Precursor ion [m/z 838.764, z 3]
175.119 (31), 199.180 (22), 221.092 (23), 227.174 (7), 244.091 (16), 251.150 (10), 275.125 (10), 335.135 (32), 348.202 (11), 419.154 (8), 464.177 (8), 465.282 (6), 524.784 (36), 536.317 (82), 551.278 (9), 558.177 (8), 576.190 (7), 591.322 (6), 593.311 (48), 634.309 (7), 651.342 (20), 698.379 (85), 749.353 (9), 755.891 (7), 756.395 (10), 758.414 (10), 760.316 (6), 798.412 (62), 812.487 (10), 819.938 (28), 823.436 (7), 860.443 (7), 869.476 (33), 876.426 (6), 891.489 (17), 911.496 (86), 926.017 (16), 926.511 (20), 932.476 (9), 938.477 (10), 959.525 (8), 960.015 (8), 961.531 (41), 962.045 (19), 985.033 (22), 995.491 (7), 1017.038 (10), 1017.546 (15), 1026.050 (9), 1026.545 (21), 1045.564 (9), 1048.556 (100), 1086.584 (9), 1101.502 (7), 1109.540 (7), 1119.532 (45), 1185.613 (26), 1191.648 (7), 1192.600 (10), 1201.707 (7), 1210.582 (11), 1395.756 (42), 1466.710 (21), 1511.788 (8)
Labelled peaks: y1 = 175.119; y4 = 536.317; y5 = 651.342; y6 = 798.412; y7 = 911.496; y8 = 1048.556; y8++ = 524.784; y9 = 1185.613; y9++ = 593.311; y11 = 1395.756; y11++ = 698.379; y12++ = 755.891; y13++ = 819.938; y14++ = 869.476; y15++ = 926.017; y16++ = 961.531; y17++ = 1026.050; b2 = 221.092; b3 = 335.135; b4 = 464.177; b10 = 1119.532; b13 = 1466.710; b16++ = 932.476; y17-H2O++ = 1017.038; y17-NH3++ = 1017.546; b5-NH3 = 576.190; b7-NH3 = 760.316; NE internal = 244.091; IH internal = 251.150; HH internal = 275.125; PIH internal = 348.202; y12++ iso1 = 756.395; y15++ iso1 = 926.511; y17++ iso1 = 1026.545
Sequence: YGNEEALVKDPIHHLFDVYVR [high]
Theoretical neutral mass: 2513.2703 Da; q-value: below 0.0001; Neutral mass: 2513.270 Da; Residues the ladder does not order: Y1-G2, P11-I12, V18-V20

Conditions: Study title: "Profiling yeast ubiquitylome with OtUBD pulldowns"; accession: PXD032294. Source species: Saccharomyces cerevisiae. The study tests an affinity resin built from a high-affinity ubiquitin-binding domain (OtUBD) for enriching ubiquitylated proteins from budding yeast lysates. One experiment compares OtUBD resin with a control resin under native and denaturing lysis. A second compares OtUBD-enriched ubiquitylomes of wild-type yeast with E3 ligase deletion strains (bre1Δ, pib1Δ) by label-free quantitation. Sample details: material: whole cell lysate, affinity pulldown eluate; medium: YPD; time: mid-exponential phase. enzyme=trypsin. The peptides were measured on Q Exactive.